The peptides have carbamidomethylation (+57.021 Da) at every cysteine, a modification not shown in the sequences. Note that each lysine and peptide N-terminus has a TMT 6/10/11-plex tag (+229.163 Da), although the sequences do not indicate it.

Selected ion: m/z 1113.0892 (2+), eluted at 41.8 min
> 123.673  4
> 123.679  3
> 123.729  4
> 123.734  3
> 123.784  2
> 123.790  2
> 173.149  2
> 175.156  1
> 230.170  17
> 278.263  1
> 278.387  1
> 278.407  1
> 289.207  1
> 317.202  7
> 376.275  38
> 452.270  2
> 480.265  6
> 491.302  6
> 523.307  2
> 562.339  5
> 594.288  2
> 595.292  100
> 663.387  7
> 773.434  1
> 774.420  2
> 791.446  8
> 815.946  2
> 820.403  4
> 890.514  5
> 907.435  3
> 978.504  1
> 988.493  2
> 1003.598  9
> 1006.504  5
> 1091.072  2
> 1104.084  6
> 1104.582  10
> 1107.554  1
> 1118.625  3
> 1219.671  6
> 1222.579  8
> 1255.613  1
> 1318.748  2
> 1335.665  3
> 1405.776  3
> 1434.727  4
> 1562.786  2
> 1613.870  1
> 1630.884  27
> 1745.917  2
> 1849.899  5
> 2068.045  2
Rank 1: SYDPQSVTDLVQTADK
Certainty: near certain
Runners-up: none found
Modifications: only the fixed ones; Formula: C91[13C]8H159N21[15N]2O34; Precursor mass error: +0.4 ppm; Matched intensity: 90%; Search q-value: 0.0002; Measured neutral mass: 2224.164 Da; Order not shown by the fragments: P4-Q5
Interpreted peaks:
y1: 376.28
y2: 491.30
y3: 562.34
y4: 663.39
y5: 791.45
y6: 890.51
y7: 1003.60
y8: 1118.63
y9: 1219.67
y10: 1318.75
y11: 1405.78
y13: 1630.88
y13(2+): 815.95
y14: 1745.92
b1: 317.20
b2: 480.27
b3: 595.29
b5: 820.40
b6: 907.44
b7: 1006.50
b8: 1107.55
b9: 1222.58
b10: 1335.67
b11: 1434.73
b12: 1562.79
b15: 1849.90
y5-H2O: 773.43
y5-NH3: 774.42
y13-NH3: 1613.87
b7-H2O: 988.49
a1: 289.21
a2: 452.27
a7: 978.50
parent-H2O(2+): 1104.08
parent-NH3(2+): 1104.58
cleaved tag: 230.17

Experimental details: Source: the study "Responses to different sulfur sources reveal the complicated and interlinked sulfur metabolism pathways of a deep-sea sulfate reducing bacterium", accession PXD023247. The biological material was derived from Oceanidesulfovibrio marinus. The sample: run type: fraction series; strain: CS1; material: cells. The proteins were cleaved with trypsin. Acquired on Q Exactive Plus with HCD.